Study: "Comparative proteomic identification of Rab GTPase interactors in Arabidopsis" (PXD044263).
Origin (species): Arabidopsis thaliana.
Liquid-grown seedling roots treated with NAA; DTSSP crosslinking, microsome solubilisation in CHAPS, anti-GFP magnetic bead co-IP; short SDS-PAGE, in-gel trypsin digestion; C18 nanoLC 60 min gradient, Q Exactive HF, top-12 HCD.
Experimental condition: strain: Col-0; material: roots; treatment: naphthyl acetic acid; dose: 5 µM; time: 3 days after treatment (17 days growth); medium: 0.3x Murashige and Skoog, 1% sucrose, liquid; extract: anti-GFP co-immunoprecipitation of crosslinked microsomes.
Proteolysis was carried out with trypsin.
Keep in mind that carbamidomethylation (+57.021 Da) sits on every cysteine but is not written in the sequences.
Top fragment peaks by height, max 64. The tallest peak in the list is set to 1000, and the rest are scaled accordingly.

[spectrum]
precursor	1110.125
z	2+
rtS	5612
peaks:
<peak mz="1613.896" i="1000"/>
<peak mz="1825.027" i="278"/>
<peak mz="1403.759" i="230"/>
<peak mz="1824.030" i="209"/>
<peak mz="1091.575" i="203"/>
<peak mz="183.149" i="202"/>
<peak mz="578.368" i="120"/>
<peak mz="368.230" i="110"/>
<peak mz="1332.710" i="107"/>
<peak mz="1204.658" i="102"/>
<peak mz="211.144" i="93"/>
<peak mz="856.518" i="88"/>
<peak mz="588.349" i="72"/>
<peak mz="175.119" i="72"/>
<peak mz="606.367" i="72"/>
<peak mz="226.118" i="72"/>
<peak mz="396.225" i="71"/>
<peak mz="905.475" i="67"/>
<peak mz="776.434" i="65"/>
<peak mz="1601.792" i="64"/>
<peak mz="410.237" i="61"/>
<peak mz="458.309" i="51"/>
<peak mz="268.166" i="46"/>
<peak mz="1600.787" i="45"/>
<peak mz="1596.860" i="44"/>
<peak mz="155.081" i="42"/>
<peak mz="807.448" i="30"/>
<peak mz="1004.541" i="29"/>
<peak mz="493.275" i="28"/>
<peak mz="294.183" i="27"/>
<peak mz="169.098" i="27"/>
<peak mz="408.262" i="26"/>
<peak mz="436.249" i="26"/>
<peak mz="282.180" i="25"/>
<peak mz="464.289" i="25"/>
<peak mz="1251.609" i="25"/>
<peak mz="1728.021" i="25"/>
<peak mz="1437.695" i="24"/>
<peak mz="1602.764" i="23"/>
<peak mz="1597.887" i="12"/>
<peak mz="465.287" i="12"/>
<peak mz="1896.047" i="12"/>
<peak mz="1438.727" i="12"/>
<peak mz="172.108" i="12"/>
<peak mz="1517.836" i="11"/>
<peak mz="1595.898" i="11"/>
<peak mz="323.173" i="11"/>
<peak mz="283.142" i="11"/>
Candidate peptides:
- GLGPAPIPIAQLSVENLSSSIR: 99%
PTMs: none
Monoisotopic mass: 2218.2321 Da
Explained intensity: 86%
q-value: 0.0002
Observed mass: 2218.235 Da
Residues the ladder does not order: G1-A5, P8-I9, N16-I21
Fragment matches: 155.08: int(GP), 169.10: int(PA), 175.12: y1, 183.15: int(PI-CO), 211.14: int(PI), 226.12: int(GPA), 268.17: int(LGP), 282.18: int(API), 323.17: int(GPAP), 368.23: a5, 396.23: b5, 465.29: a6, 493.28: b6, 578.37: a7, 588.35: b7-H2O, 606.37: b7, 776.43: y7, 807.45: y15^2+, 905.48: y8, 1004.54: y9, 1091.58: y10, 1204.66: y11, 1332.71: y12, 1403.76: y13, 1595.90: y15-H2O, 1596.86: y15-NH3, 1613.90: y15, 1824.03: y17, 1825.03: y17 13C